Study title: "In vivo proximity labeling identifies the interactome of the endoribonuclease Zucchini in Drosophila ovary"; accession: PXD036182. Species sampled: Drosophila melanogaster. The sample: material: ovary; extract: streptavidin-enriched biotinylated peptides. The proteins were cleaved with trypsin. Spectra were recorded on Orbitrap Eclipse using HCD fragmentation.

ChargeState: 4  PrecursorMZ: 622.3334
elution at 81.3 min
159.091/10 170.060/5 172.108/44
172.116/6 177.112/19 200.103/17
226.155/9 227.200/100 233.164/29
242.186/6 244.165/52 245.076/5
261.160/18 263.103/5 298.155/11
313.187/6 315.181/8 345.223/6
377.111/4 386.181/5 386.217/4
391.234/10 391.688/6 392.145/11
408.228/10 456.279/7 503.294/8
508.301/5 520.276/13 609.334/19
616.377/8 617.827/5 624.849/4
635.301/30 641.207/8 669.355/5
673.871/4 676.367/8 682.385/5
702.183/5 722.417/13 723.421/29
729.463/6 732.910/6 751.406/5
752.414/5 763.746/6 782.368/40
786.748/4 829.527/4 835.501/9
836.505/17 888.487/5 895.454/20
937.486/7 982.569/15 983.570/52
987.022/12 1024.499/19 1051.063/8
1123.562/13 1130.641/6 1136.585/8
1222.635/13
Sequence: (cam)-AAWKAQYFIKVVELFDEFPK
How sure: 0.85
Lower-ranked matches: none found
Theoretical neutral mass: 2485.3046 Da | Share of listed intensity explained: 43% | Bonds covered: 14 of 19 | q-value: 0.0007 | From protein: Large ribosomal subunit protein uL10 (RpLP0, P19889) | Position in protein: 7-26 | Precursor neutral mass: 2485.304 Da | Residues whose order the peaks leave open: A5-I9, P19-K20
Peak assignments: 159.091 (immonium W) | 172.108 (a2) | 200.103 (b2) | 226.155 (y2-H2O) | 244.165 (y2) | 386.181 (b3) | 386.217 (int AWK) | 391.234 (y3) | 391.688 (y6 2+) | 392.145 (int FDE) | 456.279 (int KVVE) | 520.276 (y4) | 617.827 (precursor-H2O 4+) | 635.301 (y5) | 673.871 (b11-NH3 2+) | 682.385 (b11 2+) | 782.368 (y6) | 786.748 (y19 3+) | 895.454 (y7) | 987.022 (y16 2+) | 1024.499 (y8) | 1051.063 (y17 2+) | 1123.562 (y9) | 1136.585 (b9) | 1222.635 (y10)